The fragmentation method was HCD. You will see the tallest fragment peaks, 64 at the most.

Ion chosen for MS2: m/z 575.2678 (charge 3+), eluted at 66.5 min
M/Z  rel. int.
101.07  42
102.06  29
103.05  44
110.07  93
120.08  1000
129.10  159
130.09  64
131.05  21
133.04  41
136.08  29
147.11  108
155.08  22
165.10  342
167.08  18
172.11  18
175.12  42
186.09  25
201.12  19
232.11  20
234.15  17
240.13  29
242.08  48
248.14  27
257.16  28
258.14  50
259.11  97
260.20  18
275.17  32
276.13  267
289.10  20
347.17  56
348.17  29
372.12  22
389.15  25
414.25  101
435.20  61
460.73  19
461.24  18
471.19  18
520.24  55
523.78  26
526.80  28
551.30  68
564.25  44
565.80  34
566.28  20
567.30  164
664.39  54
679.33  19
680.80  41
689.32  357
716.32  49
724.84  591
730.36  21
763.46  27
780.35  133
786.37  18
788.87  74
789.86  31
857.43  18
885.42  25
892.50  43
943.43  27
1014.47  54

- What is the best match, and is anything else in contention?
  FQAPARETC(cam)VEC(cam)QK (confident, 99%)

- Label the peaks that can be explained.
  101.07	immonium Q
102.06	immonium E
120.08	immonium F
129.10	y1-H2O
130.09	y1-NH3
133.04	immonium C(cam)
147.11	y1
240.13	int. APA
248.14	a2
257.16	y2-H2O
258.14	y2-NH3
259.11	b2-NH3
275.17	y2
276.13	b2
289.10	int. C(cam)Q
347.17	b3
389.15	int. C(cam)VE
435.20	y3
564.25	y4
680.80	y11-NH3 2+
689.32	y11 2+
724.84	y12 2+
788.87	y13 2+

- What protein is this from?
  LIM domain and actin-binding protein 1 (LIMA1, Q9UHB6), residues 382 to 395.